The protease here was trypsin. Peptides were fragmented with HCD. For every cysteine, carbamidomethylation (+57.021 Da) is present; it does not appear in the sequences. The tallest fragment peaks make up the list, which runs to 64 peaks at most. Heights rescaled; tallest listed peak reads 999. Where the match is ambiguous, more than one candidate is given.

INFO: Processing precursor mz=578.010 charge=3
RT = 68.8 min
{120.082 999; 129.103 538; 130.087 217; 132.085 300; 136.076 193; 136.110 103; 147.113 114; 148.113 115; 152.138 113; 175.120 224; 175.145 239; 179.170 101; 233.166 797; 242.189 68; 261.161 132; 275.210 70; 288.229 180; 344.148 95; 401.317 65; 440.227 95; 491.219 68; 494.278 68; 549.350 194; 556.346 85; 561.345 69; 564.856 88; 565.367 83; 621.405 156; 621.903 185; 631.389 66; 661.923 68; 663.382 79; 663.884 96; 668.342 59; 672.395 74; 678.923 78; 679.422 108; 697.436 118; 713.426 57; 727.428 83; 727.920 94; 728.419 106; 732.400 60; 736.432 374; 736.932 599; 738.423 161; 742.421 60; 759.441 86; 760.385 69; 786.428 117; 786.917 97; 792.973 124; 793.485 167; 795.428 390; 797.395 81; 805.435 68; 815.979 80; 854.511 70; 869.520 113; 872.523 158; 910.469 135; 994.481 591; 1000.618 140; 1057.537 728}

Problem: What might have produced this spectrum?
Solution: FLDDIKKLQENLKK
Assignment confidence: 99%

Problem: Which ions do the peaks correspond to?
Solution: imm. F 120.08, y1-H2O 129.10, y1-NH3 130.09, y1 147.11, a2 233.17, b2 261.16, y2 275.21, int LDD 344.15, b4 491.22, y9-NH3^2+ 556.35, y9^2+ 564.86, y10^2+ 621.41, y10^2+ isotope 621.90, y5 631.39, y11^2+ 678.92, y11^2+ isotope 679.42, y12-H2O^2+ 727.43, y12-NH3^2+ 727.92, y12-NH3^2+ isotope 728.42, b6 732.40, y12^2+ 736.43, y12^2+ isotope 736.93, y6-NH3 742.42, y6 759.44, y13^2+ 792.97, y7-H2O 854.51, y7 872.52, y8 1000.62

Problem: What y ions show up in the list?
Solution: y1, y2, y5, y6, y7, y8, y9, y10, y11, y12 and y13.

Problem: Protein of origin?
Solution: (E3-independent) E2 ubiquitin-conjugating enzyme (UBE2O, Q9C0C9), residues 853 to 866.

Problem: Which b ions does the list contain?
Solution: b2, b4 and b6.

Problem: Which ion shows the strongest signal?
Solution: m/z 120.082 is due to imm. F, that is, the immonium ion of phenylalanine.